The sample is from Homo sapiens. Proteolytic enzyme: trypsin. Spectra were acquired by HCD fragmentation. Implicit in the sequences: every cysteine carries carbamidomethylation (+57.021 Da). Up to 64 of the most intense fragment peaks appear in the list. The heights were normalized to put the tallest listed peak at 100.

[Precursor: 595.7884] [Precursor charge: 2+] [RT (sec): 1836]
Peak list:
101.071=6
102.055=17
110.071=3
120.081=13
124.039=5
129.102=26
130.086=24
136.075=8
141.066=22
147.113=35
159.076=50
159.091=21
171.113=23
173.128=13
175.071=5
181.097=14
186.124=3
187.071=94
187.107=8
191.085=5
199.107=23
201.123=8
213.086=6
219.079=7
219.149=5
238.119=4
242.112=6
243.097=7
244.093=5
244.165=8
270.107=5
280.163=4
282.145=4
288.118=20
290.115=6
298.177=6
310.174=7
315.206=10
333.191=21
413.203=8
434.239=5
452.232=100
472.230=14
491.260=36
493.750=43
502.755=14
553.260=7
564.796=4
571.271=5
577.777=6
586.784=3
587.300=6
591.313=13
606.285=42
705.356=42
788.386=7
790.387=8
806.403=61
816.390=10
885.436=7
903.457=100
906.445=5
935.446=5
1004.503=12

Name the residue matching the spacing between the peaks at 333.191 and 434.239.
Gap 101.048: threonine (T), residue mass 101.048.

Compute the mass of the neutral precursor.
1189.562 Da, found by subtracting 1.00728 from the m/z and multiplying the difference by 2.

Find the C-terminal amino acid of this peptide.
K = lysine.

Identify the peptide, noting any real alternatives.
GETPTVDGTWK
Assignment confidence: 99%

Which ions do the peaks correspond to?
y8 = 903.46 | y8++ = 452.23 | b2 = 187.07 | y7 = 806.40 | a2 = 159.08 | y9-H2O++ = 493.75 | y5 = 606.29 | y6 = 705.36 | y4 = 491.26 | y1 = 147.11 | y1-H2O = 129.10 | y1-NH3 = 130.09 | internal TP-CO = 171.11 | internal TP = 199.11 | y2 = 333.19 | immonium W = 159.09 | b3 = 288.12 | immonium E = 102.06 | y9++ = 502.76 | internal TP-H2O = 181.10 | internal TV-CO = 173.13 | y9 = 1004.50 | internal PTVD = 413.20 | internal TV = 201.12 | y7-H2O = 788.39 | y8-H2O = 885.44 | internal PTV = 298.18 | y3 = 434.24 | b3-H2O = 270.11 | internal PTVDGT = 571.27 | internal PTV-H2O = 280.16 | prec-H2O++ = 586.78

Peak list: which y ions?
y1, y2, y3, y4, y5, y6, y7, y8 and y9.

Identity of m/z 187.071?
The m/z 187.071 peak is b2, meaning the first 2 residues (GE), charge 1+.

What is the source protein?
Interferon-stimulated 20 kDa exonuclease-like 2 (ISG20L2, Q9H9L3), residues 62 to 72.